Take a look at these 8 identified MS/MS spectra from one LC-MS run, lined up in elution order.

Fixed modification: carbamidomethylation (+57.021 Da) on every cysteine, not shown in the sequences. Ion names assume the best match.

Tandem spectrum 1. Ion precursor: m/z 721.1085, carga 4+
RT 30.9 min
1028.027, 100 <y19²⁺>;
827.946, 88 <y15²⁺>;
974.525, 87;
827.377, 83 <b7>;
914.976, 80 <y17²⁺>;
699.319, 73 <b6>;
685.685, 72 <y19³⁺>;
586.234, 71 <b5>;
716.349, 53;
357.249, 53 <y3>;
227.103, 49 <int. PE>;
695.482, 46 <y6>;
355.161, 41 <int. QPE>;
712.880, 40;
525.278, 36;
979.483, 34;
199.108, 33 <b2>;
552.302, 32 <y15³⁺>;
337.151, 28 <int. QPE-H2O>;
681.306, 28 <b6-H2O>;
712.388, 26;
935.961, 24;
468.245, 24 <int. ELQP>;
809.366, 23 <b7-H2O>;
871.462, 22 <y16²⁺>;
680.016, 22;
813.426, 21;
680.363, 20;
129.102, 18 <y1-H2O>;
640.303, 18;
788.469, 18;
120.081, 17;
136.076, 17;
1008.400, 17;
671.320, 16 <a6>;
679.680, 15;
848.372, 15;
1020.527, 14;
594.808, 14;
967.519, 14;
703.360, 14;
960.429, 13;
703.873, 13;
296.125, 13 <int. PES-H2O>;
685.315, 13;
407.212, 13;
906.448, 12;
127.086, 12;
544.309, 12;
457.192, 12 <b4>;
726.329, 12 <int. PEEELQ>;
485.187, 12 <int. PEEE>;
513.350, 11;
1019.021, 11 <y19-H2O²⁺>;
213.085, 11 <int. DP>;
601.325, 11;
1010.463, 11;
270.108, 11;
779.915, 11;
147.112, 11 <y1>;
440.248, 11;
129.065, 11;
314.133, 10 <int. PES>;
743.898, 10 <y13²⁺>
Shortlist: {"TPEEELQPESSPAETSACKDPLKPLK": 0.99}
Modified residues: only the fixed ones

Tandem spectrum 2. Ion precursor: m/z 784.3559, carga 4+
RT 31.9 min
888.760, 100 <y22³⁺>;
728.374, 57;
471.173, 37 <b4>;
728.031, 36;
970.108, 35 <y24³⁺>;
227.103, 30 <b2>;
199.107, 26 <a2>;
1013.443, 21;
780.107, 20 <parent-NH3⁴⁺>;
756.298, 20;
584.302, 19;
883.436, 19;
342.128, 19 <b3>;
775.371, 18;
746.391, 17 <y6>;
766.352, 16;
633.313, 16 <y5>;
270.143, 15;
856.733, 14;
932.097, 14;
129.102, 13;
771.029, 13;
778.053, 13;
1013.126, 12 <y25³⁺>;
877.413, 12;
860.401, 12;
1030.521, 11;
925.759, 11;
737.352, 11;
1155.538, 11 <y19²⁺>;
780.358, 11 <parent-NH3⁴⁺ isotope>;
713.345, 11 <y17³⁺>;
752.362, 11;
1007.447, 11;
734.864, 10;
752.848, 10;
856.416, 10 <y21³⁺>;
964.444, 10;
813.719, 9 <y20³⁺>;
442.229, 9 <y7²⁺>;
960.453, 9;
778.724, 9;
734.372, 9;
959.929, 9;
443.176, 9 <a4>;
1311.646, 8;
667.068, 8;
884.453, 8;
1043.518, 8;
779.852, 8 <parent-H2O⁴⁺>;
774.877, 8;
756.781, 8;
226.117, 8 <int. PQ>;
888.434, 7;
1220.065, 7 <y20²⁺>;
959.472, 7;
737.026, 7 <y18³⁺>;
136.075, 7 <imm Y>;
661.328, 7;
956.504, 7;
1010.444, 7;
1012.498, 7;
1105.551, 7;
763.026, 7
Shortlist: {"PEDEPQETAYRTQVSSCCLHICQGIR": 0.90}
Modified residues: only the fixed ones

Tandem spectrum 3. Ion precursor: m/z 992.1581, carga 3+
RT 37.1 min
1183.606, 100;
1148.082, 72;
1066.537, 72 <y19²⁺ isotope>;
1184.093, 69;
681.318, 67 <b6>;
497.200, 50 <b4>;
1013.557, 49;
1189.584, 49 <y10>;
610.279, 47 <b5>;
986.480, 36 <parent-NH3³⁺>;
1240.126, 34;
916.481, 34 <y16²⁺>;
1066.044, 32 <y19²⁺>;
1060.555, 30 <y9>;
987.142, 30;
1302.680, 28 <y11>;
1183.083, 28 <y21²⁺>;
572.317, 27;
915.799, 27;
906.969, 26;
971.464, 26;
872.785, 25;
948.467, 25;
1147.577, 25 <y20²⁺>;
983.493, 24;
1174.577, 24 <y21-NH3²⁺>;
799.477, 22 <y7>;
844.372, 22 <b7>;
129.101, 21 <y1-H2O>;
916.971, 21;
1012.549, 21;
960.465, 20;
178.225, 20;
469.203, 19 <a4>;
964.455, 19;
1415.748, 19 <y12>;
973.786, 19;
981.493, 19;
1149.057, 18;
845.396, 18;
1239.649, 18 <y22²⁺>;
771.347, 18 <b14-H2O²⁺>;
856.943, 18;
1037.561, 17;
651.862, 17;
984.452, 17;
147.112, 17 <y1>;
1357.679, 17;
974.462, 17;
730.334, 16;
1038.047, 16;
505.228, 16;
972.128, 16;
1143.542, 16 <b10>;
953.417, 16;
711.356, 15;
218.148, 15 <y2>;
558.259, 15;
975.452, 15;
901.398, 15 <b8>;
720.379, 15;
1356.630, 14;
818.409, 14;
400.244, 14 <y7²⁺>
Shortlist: {"TEEHLAYGIENNSTLLECTPRSLQAK": 0.99}
Modified residues: only the fixed ones

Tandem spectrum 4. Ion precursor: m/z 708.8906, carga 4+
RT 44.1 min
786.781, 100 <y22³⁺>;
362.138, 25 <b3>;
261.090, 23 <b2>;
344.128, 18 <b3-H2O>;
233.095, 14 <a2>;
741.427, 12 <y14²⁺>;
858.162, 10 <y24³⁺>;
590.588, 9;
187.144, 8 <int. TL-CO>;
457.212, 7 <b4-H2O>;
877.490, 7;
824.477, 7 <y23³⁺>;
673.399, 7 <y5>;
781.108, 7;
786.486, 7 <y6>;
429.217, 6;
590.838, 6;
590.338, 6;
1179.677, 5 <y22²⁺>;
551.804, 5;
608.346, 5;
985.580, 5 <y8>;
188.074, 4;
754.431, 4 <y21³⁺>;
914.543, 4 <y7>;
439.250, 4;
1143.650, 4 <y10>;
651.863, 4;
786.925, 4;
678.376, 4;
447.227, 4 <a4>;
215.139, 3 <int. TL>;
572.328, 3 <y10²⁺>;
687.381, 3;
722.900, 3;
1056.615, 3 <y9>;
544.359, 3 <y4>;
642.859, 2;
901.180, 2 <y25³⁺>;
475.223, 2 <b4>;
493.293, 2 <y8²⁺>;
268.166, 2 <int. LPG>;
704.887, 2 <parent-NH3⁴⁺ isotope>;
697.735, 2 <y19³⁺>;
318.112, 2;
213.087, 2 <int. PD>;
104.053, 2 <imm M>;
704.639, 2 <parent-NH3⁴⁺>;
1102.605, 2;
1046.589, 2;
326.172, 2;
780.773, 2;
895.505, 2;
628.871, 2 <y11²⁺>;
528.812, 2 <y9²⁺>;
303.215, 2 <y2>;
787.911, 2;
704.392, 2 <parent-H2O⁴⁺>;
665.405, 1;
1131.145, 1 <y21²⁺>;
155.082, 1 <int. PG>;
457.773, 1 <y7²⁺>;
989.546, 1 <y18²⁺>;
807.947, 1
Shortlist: {"METLPGLLQRPDPGALSAAQLEQLRK": 0.99}
Modified residues: none

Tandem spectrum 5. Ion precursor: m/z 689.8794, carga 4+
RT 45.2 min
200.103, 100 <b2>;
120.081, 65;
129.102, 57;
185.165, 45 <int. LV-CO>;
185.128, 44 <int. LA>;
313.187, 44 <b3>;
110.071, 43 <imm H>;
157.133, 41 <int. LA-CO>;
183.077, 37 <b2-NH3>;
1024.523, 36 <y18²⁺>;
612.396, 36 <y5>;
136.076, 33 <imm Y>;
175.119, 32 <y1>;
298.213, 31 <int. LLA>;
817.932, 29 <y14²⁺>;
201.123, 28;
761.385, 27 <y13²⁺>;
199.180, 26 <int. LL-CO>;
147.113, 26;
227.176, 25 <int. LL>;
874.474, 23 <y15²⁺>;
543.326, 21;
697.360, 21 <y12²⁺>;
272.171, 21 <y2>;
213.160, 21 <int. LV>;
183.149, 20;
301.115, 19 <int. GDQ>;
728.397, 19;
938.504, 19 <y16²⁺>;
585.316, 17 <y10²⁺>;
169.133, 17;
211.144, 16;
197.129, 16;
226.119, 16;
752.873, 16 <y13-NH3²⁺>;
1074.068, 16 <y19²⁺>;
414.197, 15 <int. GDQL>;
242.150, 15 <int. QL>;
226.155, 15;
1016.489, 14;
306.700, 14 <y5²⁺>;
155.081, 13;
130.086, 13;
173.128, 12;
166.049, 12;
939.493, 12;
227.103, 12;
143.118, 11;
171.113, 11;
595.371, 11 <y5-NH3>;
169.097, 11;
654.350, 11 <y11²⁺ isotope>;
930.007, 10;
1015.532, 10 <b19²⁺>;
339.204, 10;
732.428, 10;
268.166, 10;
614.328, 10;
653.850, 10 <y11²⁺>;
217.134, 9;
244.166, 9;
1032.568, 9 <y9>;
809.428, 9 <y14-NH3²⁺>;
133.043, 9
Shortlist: {"AQLLALVGDQLIQSHHYAADAIRPR": 0.99}
Modified residues: none

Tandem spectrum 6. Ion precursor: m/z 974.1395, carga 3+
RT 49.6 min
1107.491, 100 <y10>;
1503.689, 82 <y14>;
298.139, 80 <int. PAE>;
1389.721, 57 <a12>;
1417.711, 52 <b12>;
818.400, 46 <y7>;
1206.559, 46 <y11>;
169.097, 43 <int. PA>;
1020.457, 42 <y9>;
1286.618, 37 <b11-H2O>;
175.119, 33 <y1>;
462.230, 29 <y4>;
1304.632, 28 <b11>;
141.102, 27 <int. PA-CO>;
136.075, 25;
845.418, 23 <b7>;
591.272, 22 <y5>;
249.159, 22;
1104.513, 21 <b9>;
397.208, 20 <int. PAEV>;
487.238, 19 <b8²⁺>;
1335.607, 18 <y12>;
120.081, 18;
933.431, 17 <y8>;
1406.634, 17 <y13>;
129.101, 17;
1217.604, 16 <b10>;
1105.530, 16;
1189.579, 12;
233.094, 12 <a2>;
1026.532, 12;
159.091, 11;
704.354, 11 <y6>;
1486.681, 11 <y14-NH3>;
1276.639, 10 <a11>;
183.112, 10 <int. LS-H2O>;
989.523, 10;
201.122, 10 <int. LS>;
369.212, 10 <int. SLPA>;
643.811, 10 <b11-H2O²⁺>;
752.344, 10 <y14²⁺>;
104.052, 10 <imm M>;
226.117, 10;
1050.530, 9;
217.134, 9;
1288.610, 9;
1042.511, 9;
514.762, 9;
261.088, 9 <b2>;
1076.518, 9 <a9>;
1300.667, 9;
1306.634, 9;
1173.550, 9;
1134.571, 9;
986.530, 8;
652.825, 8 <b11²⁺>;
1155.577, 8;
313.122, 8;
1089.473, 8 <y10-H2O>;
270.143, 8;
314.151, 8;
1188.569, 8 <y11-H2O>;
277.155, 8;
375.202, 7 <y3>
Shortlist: {"MESVRIEQMLSLPAEVSSDNLESAER": 0.99}
Modified residues: none

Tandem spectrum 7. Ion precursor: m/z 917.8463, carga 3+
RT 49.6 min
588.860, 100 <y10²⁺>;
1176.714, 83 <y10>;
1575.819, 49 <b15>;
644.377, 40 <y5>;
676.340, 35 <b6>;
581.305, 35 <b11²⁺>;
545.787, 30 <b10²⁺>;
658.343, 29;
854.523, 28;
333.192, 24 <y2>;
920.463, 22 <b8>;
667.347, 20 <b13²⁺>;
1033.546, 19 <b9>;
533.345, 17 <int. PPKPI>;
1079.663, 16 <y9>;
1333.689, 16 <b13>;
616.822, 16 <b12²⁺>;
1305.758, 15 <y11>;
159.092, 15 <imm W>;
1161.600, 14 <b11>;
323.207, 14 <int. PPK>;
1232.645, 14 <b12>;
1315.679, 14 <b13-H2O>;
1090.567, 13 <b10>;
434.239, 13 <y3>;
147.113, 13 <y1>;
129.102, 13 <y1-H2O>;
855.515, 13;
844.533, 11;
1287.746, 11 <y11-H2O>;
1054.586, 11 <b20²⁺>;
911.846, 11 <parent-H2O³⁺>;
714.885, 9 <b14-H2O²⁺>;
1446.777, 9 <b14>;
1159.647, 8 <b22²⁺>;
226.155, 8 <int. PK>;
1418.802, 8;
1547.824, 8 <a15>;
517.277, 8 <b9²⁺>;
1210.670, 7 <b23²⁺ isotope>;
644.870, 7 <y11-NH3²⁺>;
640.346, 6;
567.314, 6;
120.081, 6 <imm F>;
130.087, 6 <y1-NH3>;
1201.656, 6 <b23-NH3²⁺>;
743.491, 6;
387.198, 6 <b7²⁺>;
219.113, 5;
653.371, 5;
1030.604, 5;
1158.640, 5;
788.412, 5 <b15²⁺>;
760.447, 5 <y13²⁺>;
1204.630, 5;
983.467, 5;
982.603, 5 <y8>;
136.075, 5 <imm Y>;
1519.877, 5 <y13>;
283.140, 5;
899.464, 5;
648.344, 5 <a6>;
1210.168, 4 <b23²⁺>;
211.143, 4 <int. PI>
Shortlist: {"REGIGYPFLGAATIEPPKPIPLTWK": 0.99}
Modified residues: none

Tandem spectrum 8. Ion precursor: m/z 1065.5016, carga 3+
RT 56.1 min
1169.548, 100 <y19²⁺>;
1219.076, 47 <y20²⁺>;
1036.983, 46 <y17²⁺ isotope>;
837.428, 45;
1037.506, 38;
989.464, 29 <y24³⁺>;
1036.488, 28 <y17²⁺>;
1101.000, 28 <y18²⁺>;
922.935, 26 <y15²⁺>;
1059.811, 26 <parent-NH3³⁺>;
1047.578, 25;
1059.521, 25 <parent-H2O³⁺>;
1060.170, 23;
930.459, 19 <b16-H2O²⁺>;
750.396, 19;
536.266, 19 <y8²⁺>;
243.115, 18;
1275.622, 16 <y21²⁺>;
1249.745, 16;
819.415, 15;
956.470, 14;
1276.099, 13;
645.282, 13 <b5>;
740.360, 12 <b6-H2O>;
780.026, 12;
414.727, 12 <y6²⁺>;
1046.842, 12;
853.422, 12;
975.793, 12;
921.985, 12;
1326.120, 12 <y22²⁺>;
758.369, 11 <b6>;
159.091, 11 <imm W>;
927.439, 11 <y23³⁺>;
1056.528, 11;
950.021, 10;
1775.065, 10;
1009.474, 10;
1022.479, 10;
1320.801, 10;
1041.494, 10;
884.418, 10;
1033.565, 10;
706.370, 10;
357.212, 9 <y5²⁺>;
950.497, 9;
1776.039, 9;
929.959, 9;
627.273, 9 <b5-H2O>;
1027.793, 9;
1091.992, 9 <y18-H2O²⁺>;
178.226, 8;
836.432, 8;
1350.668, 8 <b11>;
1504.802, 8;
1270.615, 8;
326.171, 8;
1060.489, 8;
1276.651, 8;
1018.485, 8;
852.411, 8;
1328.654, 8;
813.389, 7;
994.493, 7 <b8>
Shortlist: {"LDWETLVHENLPGLMEMDQDDRVWPR": 0.90}
Modified residues: none

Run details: Experimental condition: run type: standard. Frag. method: HCD. Sample: chemically synthesised peptides.